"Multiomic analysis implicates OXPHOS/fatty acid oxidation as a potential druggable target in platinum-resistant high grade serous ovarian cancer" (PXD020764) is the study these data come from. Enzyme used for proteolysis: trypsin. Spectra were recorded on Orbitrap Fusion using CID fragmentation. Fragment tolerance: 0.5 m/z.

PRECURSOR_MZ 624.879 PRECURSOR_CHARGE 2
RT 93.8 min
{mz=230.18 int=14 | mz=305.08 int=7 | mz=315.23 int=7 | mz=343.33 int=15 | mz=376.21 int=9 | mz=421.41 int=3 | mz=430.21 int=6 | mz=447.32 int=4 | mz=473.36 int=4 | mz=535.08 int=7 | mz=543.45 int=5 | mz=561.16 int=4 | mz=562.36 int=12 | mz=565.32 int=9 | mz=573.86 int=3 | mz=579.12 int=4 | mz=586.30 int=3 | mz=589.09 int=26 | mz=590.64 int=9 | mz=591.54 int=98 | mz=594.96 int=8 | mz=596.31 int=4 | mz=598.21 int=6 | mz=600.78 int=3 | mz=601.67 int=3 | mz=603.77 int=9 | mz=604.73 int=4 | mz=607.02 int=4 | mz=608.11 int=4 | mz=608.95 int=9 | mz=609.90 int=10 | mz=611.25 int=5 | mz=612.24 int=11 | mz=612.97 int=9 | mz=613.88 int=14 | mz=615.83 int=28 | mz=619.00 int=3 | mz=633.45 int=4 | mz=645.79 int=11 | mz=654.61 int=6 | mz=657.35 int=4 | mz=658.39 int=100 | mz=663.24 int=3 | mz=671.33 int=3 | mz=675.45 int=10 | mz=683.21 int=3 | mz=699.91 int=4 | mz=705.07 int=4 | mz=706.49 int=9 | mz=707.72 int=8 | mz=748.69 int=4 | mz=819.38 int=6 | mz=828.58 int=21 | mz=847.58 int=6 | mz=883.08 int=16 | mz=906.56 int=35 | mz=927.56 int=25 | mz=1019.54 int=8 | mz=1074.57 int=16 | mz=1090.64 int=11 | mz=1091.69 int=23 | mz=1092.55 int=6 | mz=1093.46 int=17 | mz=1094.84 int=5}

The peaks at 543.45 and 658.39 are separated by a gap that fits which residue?
The difference is 114.94, which corresponds to aspartate (D), residue mass 115.03.

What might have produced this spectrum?
1) (+229.16)-LSLDK(+42.01)VFR, confident

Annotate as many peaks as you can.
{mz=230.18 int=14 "none" | mz=305.08 int=7 "none" | mz=315.23 int=7 "a(1)" | mz=343.33 int=15 "b(1)" | mz=376.21 int=9 "none" | mz=421.41 int=3 "y(3)" | mz=430.21 int=6 "b(2)" | mz=447.32 int=4 "none" | mz=473.36 int=4 "none" | mz=535.08 int=7 "none" | mz=543.45 int=5 "b(3)" | mz=561.16 int=4 "none" | mz=562.36 int=12 "none" | mz=565.32 int=9 "none" | mz=573.86 int=3 "none" | mz=579.12 int=4 "none" | mz=586.30 int=3 "none" | mz=589.09 int=26 "none" | mz=590.64 int=9 "none" | mz=591.54 int=98 "y(4)" | mz=594.96 int=8 "none" | mz=596.31 int=4 "none" | mz=598.21 int=6 "none" | mz=600.78 int=3 "none" | mz=601.67 int=3 "none" | mz=603.77 int=9 "none" | mz=604.73 int=4 "none" | mz=607.02 int=4 "none" | mz=608.11 int=4 "none" | mz=608.95 int=9 "none" | mz=609.90 int=10 "none" | mz=611.25 int=5 "none" | mz=612.24 int=11 "none" | mz=612.97 int=9 "none" | mz=613.88 int=14 "none" | mz=615.83 int=28 "parent-H2O²⁺" | mz=619.00 int=3 "none" | mz=633.45 int=4 "none" | mz=645.79 int=11 "none" | mz=654.61 int=6 "none" | mz=657.35 int=4 "none" | mz=658.39 int=100 "b(4)" | mz=663.24 int=3 "none" | mz=671.33 int=3 "none" | mz=675.45 int=10 "none" | mz=683.21 int=3 "none" | mz=699.91 int=4 "none" | mz=705.07 int=4 "none" | mz=706.49 int=9 "y(5)" | mz=707.72 int=8 "none" | mz=748.69 int=4 "none" | mz=819.38 int=6 "none" | mz=828.58 int=21 "b(5)" | mz=847.58 int=6 "none" | mz=883.08 int=16 "none" | mz=906.56 int=35 "y(7)" | mz=927.56 int=25 "b(6)" | mz=1019.54 int=8 "none" | mz=1074.57 int=16 "b(7)" | mz=1090.64 int=11 "none" | mz=1091.69 int=23 "none" | mz=1092.55 int=6 "none" | mz=1093.46 int=17 "none" | mz=1094.84 int=5 "none"}

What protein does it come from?
Stomatin-like protein 2, mitochondrial (STOML2, Q9UJZ1), residues 141 to 148.

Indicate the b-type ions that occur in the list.
b1, b2, b3, b4, b5, b6 and b7.

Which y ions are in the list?
y3, y4, y5 and y7.